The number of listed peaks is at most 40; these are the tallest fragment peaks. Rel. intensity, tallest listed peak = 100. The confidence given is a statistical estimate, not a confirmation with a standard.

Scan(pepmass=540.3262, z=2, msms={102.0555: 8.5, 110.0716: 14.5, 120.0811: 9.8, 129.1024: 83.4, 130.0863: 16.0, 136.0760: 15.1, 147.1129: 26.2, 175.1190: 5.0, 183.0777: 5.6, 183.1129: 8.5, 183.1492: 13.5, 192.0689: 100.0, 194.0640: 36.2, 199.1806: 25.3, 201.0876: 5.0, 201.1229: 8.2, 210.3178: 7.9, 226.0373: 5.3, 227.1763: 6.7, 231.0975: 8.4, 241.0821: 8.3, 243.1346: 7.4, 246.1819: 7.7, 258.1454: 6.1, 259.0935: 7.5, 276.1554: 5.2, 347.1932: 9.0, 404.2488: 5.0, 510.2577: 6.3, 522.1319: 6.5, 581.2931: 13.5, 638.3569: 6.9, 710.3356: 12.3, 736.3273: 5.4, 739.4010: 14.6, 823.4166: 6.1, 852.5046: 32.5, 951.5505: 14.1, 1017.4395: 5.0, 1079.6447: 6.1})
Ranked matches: {"KVLTSFTGVK": "secure"}
Modified residues: none
Chemical formula: C50H86N12O14
Precursor error: -0.7 ppm
Share of listed intensity explained: 32%
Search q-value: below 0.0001
Protein match: UDP-N-acetylmuramoylalanine--D-glutamate ligase (murD, Q03522)
Organism: Bacillus subtilis
Observed mass: 1078.638 Da
Order not shown by the fragments: V2-L3, S5-F6, T7-G8
Fragment ions: 120.0811 -> imm F, 129.1024 -> y1-H2O, 130.0863 -> y1-NH3, 147.1129 -> y1, 246.1819 -> y2, 404.2488 -> y4, 638.3569 -> y6, 739.4010 -> y7, 951.5505 -> y9, 1079.6447 -> p

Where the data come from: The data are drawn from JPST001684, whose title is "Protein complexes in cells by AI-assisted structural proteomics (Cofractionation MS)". Organism: Bacillus subtilis subsp. subtilis str. 168. Recorded for this sample: strain: 168. Proteins were proteolysed with trypsin. Data acquired on Q Exactive.